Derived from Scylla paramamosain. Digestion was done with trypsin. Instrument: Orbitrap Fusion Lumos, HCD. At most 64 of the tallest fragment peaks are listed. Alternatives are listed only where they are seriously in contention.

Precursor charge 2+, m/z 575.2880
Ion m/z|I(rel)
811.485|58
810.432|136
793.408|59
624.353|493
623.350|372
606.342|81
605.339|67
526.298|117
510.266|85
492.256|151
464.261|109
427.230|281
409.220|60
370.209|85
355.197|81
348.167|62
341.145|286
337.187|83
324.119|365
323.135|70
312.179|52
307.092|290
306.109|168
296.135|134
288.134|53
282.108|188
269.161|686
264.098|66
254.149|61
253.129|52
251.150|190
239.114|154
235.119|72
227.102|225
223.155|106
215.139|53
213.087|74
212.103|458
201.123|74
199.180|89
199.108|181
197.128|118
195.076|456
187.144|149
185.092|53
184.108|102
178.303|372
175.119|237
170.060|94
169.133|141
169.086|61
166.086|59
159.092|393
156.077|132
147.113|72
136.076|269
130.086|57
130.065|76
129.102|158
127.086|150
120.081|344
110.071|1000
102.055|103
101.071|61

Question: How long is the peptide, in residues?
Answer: Peptide length = 10 residues.

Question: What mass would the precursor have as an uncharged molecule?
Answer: 1148.561 Da = 2 × (m/z − 1.00728).

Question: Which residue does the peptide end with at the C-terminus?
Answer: L/I, that is, leucine or isoleucine.

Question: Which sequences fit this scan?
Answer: {"NPEWPVGTHL": "high"}

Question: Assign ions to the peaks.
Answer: 269.16: y2 | 370.21: y3 | 427.23: y4 | 526.30: y5 | 623.35: y6 | 312.18: y6^2 | 212.10: b2 | 341.15: b3 | 251.15: y2-18 | 409.22: y4-18 | 605.34: y6-18 | 195.08: b2-17 | 323.14: b3-18 | 324.12: b3-17 | 184.11: a2 | 169.13: int. PV-28 | 197.13: int. PV | 199.11: int. PE-28 | 227.10: int. PE | 239.11: int. TH | 254.15: int. PVG | 296.14: int. GTH | 355.20: int. PVGT | 492.26: int. PVGTH | 102.06: immonium E | 110.07: immonium H | 159.09: immonium W

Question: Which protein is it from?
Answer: Prostaglandin reductase 1 (O3P69_013575, A0AAW0SNL2), residues 76 to 85 (other genes whose proteins hold it: 1).

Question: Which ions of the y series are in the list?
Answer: y2, y3, y4, y5 and y6.